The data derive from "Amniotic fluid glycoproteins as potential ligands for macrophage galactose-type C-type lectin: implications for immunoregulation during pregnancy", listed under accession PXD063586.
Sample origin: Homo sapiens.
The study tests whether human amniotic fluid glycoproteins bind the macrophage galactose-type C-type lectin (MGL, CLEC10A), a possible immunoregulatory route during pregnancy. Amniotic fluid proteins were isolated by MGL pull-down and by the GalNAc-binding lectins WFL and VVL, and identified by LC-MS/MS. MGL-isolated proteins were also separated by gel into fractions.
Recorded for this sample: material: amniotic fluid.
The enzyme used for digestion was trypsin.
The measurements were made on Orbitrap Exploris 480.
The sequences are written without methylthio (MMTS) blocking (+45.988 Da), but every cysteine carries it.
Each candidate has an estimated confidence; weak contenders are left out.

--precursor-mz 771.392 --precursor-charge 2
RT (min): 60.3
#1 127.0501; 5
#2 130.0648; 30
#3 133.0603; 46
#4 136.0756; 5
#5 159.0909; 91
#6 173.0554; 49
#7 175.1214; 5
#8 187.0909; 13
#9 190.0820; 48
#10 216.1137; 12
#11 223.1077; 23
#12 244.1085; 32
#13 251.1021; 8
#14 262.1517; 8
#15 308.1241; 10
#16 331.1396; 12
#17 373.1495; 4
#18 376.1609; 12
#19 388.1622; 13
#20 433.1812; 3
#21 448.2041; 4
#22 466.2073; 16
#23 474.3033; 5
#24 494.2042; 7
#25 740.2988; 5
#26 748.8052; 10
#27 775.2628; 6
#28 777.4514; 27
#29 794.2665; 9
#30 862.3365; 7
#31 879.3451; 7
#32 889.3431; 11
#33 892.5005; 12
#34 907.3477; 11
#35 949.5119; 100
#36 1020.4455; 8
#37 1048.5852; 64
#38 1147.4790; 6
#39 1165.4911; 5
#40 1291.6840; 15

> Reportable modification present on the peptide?
No reportable modification.

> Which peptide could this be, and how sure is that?
SYGWVGDGFVVISR (prob. 99%)

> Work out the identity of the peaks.
ion	m/z
Y immonium	136.08
W immonium	159.09
GD internal	173.06
y(1)	175.12
GW-28 internal	216.11
a(2)	223.11
GW internal	244.11
b(2)	251.10
y(2)	262.15
b(3)	308.12
a(4)	466.21
y(4)	474.30
b(4)	494.20
y(8)	892.50
y(9)	949.51
y(10)	1048.59
y(12)	1291.68

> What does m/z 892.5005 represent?
The peak at m/z 892.5005 comes from y(8), that is, the last 8 residues (DGFVVISR), charge 1+.

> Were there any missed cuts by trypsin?
Count: 0.

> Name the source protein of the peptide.
Lymphatic vessel endothelial hyaluronic acid receptor 1 (LYVE1, Q9Y5Y7), residues 86 to 99.